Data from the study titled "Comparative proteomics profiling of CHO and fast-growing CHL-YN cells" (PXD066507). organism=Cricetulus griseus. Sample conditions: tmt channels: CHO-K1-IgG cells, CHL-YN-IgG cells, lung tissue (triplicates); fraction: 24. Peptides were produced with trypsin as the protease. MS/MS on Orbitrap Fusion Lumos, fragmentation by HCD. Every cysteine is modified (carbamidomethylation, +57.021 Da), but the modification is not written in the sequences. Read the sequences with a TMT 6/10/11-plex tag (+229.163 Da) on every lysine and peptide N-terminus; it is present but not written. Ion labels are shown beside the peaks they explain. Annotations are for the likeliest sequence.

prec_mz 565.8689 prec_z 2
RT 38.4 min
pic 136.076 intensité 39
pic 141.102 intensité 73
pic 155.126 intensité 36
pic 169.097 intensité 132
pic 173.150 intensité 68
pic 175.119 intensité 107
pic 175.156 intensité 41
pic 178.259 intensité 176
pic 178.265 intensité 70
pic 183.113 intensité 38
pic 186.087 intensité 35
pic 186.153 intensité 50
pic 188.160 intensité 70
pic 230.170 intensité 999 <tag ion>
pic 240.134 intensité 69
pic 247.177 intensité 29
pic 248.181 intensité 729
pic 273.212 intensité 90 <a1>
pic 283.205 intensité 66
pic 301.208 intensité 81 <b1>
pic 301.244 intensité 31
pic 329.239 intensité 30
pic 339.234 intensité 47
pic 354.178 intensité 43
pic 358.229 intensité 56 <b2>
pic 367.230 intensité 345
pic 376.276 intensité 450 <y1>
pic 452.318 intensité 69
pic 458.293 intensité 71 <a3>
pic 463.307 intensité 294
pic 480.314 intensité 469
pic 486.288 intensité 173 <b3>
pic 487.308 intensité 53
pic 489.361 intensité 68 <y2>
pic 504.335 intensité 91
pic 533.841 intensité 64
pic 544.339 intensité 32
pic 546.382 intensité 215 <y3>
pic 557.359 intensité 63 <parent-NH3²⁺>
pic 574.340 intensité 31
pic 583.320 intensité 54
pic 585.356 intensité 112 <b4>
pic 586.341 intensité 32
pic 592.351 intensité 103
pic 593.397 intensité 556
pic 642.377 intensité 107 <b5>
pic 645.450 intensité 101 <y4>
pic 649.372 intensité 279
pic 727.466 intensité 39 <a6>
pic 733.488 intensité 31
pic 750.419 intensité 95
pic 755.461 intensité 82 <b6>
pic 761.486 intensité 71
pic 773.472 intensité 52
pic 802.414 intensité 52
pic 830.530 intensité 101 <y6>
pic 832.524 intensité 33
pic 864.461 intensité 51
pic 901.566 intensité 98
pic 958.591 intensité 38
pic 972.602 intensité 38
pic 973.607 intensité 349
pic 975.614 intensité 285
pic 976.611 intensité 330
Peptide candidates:
1) AGQVGLK (confidence 0.99)
PTMs: only the fixed ones
Formula: C45[13C]8H93N11[15N]2O13
Calculated mass: 1129.7225 Da
Mass error: +0.7 ppm
Source protein: Protein AHNAK2 isoform X2 (Ahnak2, A0A9J7FZR3)
Species: Cricetulus griseus
Measured neutral mass: 1129.723 Da
Order taken from the database: none
Apparently also in the isolation window: HLIPAANTGESK [z=3] - 463.307 y2 | 480.314 b2 | 592.351 y3 | 593.397 b3 | 649.372 y4 | 750.419 y5 | 761.486 b5 | 832.524 b6 | 864.461 y6